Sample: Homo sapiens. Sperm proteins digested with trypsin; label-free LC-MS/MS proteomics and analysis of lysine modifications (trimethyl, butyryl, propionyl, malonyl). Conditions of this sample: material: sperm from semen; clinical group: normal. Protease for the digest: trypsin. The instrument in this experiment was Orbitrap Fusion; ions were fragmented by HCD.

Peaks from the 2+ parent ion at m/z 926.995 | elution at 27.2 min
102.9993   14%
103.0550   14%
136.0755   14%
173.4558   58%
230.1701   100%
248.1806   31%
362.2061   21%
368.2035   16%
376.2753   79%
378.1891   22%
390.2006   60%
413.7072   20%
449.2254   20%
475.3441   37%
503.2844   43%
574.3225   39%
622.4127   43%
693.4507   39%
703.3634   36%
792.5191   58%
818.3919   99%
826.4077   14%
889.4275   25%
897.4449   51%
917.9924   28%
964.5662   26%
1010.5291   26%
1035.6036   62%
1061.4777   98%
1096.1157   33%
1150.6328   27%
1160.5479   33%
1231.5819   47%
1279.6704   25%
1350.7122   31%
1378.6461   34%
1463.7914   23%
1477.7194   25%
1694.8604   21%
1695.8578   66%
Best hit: [TMT6plex]-C[Carbamidomethyl]LAEN[Deamidated]AGDVAFVK[TMT6plex]
How sure: near certain
Modified residues: a TMT 6/10/11-plex tag on the N-terminus, carbamidomethylation on C1, deamidation on N5 and a TMT 6/10/11-plex tag on K13
Monoisotopic mass: 1851.9806 Da
Explained intensity: 73%
Bond coverage: 11 of 12
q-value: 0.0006
From protein: Lactotransferrin (LTF, P02788)
Position in protein: 553-565
Protein's organism: Homo sapiens
Neutral mass: 1851.975 Da
Assigned peaks:
whole tag: 230.1701
b5: 818.3919
b8: 1061.4777
y1: 376.2753
y8: 1035.6036
b1: 390.2006
y5: 792.5191
b10: 1231.5819
b2: 503.2844
y3: 622.4127
b3: 574.3225
y4: 693.4507
y2: 475.3441
b4: 703.3634
b11: 1378.6461
b9: 1160.5479
y11: 1350.7122
precursor-H2O²⁺: 917.9924
y9: 1150.6328
y7: 964.5662
y10: 1279.6704
b6: 889.4275
b12: 1477.7194
y12: 1463.7914
a1: 362.2061